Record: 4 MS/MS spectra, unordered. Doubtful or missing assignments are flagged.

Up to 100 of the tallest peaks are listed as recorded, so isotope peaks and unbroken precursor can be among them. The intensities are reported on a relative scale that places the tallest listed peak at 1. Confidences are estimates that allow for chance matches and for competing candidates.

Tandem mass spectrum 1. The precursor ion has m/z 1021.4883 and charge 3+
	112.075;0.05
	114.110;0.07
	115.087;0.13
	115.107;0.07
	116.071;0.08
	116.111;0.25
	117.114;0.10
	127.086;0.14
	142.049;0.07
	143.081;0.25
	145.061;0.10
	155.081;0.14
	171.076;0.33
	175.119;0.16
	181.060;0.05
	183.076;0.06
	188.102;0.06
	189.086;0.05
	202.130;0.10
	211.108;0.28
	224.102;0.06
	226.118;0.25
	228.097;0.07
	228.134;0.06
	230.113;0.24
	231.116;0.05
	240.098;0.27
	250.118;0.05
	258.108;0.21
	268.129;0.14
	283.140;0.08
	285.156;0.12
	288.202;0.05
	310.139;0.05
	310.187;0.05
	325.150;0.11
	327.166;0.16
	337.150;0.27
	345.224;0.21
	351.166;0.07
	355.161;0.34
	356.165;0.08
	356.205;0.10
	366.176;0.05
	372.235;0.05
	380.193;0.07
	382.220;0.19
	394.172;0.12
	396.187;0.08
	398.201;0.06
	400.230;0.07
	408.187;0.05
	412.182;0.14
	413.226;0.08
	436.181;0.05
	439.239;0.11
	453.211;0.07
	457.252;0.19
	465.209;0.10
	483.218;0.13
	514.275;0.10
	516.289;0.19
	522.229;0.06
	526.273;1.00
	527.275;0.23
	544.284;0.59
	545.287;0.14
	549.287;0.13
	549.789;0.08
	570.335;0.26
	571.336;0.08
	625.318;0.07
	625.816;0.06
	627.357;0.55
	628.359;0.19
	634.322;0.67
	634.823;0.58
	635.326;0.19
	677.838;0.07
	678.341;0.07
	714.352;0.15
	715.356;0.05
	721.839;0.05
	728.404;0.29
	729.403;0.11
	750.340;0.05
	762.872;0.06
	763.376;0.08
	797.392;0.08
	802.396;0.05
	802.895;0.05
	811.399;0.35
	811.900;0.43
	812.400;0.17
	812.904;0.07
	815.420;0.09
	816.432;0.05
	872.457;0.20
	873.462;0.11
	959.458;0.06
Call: (+144.10)-GPTGSP(+15.99)GTSGPP(+15.99)GSAGPP(+15.99)GSP(+15.99)GPQGSTGPQGIR [favoured]
Assigned peaks: y(1) at 175.119, y(2) at 288.202, y(3) at 345.224, y(5) at 570.335, y(6) at 627.357, y(7) at 728.404, y(9) at 872.457, y(11)^2 at 549.287, y(13)^2 at 634.322, y(14)^2 at 677.838, y(16)^2 at 762.872, y(17)^2 at 811.399, b(1) at 202.130, b(3) at 400.230, b(4) at 457.252, b(5) at 544.284, b(7) at 714.352, b(10) at 959.458, y(13)-H2O^2 at 625.318, y(17)-H2O^2 at 802.396, b(3)-H2O at 382.220, b(4)-H2O at 439.239, b(5)-H2O at 526.273, b(8)-H2O at 797.392, a(3) at 372.235, a(5) at 516.289, GP-CO internal at 127.086, P(+15.99)G-CO internal at 143.081, GS internal at 145.061, GP internal at 155.081, P(+15.99)G internal at 171.076, TS internal at 189.086, PP(+15.99) internal at 211.108, PQ internal at 226.118, GSP(+15.99)-H2O internal at 240.098, GSP(+15.99) internal at 258.108, GPP(+15.99) internal at 268.129, GPQ internal at 283.140, GPP(+15.99)G internal at 325.150, SGPP(+15.99) internal at 355.161, P(+15.99)GPQ internal at 396.187, P(+15.99)GPQG internal at 453.211, PP(+15.99)GSAG internal at 483.218, reporter ion at 114.110, reporter ion at 115.107, reporter ion at 116.111, reporter ion at 117.114, SGPP(+15.99) internal iso1 at 356.165, b(5)-H2O iso1 at 527.275, b(5) iso1 at 545.287, y(11)^2 iso1 at 549.789, y(5) iso1 at 571.336, y(13)-H2O^2 iso1 at 625.816, y(6) iso1 at 628.359, y(13)^2 iso1 at 634.823, y(13)^2 iso2 at 635.326, y(14)^2 iso1 at 678.341, b(7) iso1 at 715.356, y(7) iso1 at 729.403, y(16)^2 iso1 at 763.376, y(17)-H2O^2 iso1 at 802.895, y(17)^2 iso1 at 811.900, y(17)^2 iso2 at 812.400, y(17)^2 iso3 at 812.904, y(9) iso1 at 873.462

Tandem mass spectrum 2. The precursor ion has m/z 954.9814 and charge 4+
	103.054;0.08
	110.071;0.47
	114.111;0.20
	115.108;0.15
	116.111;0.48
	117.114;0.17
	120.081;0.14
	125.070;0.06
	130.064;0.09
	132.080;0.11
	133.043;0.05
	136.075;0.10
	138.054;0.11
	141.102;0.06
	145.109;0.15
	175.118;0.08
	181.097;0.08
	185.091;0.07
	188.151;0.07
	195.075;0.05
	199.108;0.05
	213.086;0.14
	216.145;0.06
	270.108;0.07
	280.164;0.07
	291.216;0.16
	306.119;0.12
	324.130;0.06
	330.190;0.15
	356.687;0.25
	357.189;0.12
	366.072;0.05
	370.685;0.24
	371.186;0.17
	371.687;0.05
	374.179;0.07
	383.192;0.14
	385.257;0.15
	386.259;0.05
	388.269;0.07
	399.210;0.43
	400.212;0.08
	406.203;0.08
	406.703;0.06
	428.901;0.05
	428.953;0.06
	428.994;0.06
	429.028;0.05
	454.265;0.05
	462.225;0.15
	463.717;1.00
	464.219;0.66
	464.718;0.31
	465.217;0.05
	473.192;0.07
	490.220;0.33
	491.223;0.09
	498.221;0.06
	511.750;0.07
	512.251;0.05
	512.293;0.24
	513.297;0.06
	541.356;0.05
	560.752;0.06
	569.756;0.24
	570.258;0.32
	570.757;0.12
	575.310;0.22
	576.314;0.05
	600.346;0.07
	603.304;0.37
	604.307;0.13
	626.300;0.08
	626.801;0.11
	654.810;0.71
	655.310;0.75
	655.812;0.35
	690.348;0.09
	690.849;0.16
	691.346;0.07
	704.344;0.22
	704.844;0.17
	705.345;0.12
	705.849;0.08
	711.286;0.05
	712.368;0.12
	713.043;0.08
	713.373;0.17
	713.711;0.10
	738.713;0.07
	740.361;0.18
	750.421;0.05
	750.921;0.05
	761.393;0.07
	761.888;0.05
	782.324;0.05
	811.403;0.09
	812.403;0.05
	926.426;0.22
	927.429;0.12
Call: (+144.10)-AGGC(+57.02)LHADPDLGVLC(+57.02)PTGC(+57.02)QLQEALLQQERPIR [secure]
Assigned peaks: y(1) at 175.118, y(3) at 385.257, y(4) at 541.356, y(18)^3 at 713.043, b(1) at 216.145, b(3) at 330.190, b(4) at 490.220, b(5) at 603.304, b(6) at 740.361, b(6)^2 at 370.685, b(7) at 811.403, b(7)^2 at 406.203, b(8) at 926.426, b(8)^2 at 463.717, b(10)^2 at 569.756, b(11)^2 at 626.300, b(12)^2 at 654.810, b(13)^2 at 704.344, b(10)-H2O^2 at 560.752, a(1) at 188.151, a(4) at 462.225, a(5) at 575.310, a(6) at 712.368, PT-H2O internal at 181.097, DP-CO internal at 185.091, PT internal at 199.108, DP internal at 213.086, HAD internal at 324.130, PDLG internal at 383.192, Imm-H at 110.071, Imm-C(cam) at 133.043, cleaved tag at 145.109, reporter ion at 114.111, reporter ion at 115.108, reporter ion at 116.111, reporter ion at 117.114, b(6)^2 iso1 at 371.186, b(6)^2 iso2 at 371.687, y(3) iso1 at 386.259, b(7)^2 iso1 at 406.703, b(8)^2 iso1 at 464.219, b(8)^2 iso2 at 464.718, b(8)^2 iso3 at 465.217, b(4) iso1 at 491.223, b(10)^2 iso1 at 570.258, b(10)^2 iso2 at 570.757, a(5) iso1 at 576.314, b(5) iso1 at 604.307, b(11)^2 iso1 at 626.801, b(12)^2 iso1 at 655.310, b(12)^2 iso2 at 655.812, b(13)^2 iso1 at 704.844, b(13)^2 iso2 at 705.345, b(13)^2 iso3 at 705.849, y(18)^3 iso1 at 713.373, y(18)^3 iso2 at 713.711, b(7) iso1 at 812.403, b(8) iso1 at 927.429

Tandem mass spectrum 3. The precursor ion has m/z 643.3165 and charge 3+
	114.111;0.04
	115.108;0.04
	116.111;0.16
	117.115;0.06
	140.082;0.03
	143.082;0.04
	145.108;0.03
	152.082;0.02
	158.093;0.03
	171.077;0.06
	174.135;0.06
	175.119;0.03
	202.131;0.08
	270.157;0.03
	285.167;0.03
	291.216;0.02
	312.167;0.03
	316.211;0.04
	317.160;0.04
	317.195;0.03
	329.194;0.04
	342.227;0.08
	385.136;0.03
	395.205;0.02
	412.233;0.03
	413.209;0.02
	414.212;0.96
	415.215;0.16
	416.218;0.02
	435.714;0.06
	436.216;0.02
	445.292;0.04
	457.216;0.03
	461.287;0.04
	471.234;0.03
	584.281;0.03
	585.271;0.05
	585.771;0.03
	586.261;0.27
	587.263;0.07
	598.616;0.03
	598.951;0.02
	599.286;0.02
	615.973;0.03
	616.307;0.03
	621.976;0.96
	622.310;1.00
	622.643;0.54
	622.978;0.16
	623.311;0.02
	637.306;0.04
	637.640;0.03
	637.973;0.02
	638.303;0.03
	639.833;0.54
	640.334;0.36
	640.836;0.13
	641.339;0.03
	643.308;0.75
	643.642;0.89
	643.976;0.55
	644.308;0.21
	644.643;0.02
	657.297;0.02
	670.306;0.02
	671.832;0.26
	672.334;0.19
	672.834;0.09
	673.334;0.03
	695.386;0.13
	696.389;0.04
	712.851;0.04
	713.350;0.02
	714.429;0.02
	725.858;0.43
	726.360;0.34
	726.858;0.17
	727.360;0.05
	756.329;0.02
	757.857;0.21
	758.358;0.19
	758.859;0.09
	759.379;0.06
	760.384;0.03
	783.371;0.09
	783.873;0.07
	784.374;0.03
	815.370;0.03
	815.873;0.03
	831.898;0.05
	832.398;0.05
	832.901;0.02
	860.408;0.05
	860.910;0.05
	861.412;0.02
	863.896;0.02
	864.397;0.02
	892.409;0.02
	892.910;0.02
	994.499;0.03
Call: not identified

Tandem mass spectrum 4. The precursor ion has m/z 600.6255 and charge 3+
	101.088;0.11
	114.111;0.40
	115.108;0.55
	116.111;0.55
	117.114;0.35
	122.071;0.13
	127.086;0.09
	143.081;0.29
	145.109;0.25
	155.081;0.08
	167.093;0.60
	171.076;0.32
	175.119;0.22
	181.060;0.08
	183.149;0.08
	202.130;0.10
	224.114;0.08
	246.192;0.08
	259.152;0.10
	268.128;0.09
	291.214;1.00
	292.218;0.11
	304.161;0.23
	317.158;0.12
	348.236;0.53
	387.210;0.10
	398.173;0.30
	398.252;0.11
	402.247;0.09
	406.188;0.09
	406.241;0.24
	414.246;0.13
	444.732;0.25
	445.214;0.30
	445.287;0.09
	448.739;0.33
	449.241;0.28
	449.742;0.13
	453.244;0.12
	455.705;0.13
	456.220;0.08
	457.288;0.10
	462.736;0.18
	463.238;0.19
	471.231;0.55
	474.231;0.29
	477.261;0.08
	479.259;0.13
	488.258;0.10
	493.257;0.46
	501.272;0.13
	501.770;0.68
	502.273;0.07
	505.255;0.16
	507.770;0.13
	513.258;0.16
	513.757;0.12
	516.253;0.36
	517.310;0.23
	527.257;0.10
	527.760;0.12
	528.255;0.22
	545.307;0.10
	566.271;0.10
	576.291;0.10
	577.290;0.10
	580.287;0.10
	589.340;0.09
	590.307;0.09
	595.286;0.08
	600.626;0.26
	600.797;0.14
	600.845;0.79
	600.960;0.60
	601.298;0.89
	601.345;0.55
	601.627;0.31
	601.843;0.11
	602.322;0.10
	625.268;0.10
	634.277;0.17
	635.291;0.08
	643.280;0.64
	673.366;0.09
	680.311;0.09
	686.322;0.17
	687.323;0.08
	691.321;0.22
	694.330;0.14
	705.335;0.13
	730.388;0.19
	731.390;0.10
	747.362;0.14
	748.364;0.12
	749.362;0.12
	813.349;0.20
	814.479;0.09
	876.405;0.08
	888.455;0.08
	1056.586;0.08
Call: (+144.10)-AVTEQGH(+57.02)ELSNEER [uncertain]
Assigned peaks: y(1) at 175.119, y(2) at 304.161, y(5) at 634.277, y(6) at 747.362, y(7) at 876.405, b(4) at 545.307, b(5) at 673.366, b(6) at 730.388, b(7)^2 at 462.736, b(8)^2 at 527.257, b(3)-H2O at 398.252, a(4) at 517.310, prec^3 at 600.626, cleaved tag at 145.109, reporter ion at 114.111, reporter ion at 115.108, reporter ion at 116.111, reporter ion at 117.114, b(7)^2 iso1 at 463.238, b(8)^2 iso1 at 527.760, b(6) iso1 at 731.390, y(6) iso1 at 748.364

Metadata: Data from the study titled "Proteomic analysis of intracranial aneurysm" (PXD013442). Species: Homo sapiens. The study examines the proteomic basis of intracranial aneurysm formation, rupture and subsequent cerebral vasospasm. Pooled brain vessel tissue and serum from three patient subgroups with intracranial aneurysm and a control group without cerebrovascular disorder were compared by iTRAQ labelling, with each run holding all four groups. Sample details: material: brain vessel tissue; groups in itraq mix: control and three intracranial aneurysm subgroups (pooled). Proteolysis: trypsin. Fragmentation was carried out by HCD, with LTQ Orbitrap as the instrument.